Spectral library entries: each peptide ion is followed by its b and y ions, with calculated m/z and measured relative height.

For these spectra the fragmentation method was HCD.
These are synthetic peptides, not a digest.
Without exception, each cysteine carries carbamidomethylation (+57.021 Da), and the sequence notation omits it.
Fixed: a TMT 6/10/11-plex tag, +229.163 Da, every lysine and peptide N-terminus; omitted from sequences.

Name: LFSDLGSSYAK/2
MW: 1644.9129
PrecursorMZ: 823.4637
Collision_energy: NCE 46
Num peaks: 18
343.254 95 b1
376.276 45 y1
447.313 30 y2
490.323 34 b2
577.355 16 b3
610.376 12 y3
692.382 100 b4
697.408 10 y4
784.440 5 y5
805.466 10 b5
841.462 10 y6
862.487 14 b6
949.519 8 b7
954.546 6 y7
1036.551 3 b8
1069.573 2 y8
1156.605 2 y9
1303.673 1 y10

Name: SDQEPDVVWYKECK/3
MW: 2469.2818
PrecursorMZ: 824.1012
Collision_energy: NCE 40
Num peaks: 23
317.202 15 b1
376.276 29 y1
432.229 76 b2
511.807 4 y4²⁺
536.306 30 y2
560.288 33 b3
593.339 14 y5²⁺
665.349 30 y3
686.378 16 y6²⁺
689.330 71 b4
735.913 7 y7²⁺
785.447 10 y8²⁺
786.383 4 b5
891.487 13 y10²⁺
901.410 100 b6
967.999 3 b12²⁺
1000.478 37 b7
1022.607 18 y4
1099.547 31 b8
1185.670 20 y5
1285.626 6 b9
1371.750 21 y6
1470.818 6 y7

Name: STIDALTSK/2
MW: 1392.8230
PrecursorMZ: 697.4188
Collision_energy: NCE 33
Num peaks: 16
317.202 23 b1
376.276 21 y1
418.250 25 b2
463.308 25 y2
531.334 21 b3
564.355 36 y3
646.361 100 b4
677.440 23 y4
717.398 31 b5
748.477 81 y5
830.482 27 b6
863.504 28 y6
931.530 12 b7
976.588 10 y7
1018.562 4 b8
1077.635 14 y8

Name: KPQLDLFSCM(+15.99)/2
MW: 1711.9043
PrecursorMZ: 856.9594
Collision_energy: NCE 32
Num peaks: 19
166.053 13 y1
326.084 24 y2
413.116 13 y3
520.829 100 b5²⁺
560.184 5 y4
577.371 56 b6²⁺
587.428 59 b1
650.905 62 b7²⁺
673.268 2 y5
694.421 38 b8²⁺
774.436 18 b9²⁺
812.539 6 b3
925.624 7 b4
1040.651 32 b5
1126.491 8 y9
1153.734 20 b6
1300.803 24 b7
1387.835 10 b8
1547.866 1 b9

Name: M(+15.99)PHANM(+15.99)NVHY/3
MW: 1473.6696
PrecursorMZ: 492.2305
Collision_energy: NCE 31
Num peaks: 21
182.081 12 y1
306.162 36 b3²⁺
319.140 55 y2
341.681 11 b4²⁺
377.206 16 b1
397.169 2 y6²⁺
398.702 25 b5²⁺
418.208 5 y3
432.687 2 y7²⁺
472.220 29 b6²⁺
529.241 100 b7²⁺
532.251 5 y4
549.743 5 y9²⁺
578.776 49 b8²⁺
611.317 15 b3
647.305 3 b9²⁺
679.287 5 y5
682.354 6 b4
793.330 11 y6
796.397 2 b5
864.367 14 y7

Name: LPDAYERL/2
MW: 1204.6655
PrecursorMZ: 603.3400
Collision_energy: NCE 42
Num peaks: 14
132.102 9 y1
288.203 33 y2
343.254 100 b1
417.246 6 y3
440.307 2 b2
537.793 5 b7²⁺
555.334 85 b3
580.309 5 y4
626.371 56 b4
651.346 89 y5
766.373 8 y6
789.434 19 b5
863.426 57 y7
918.477 11 b6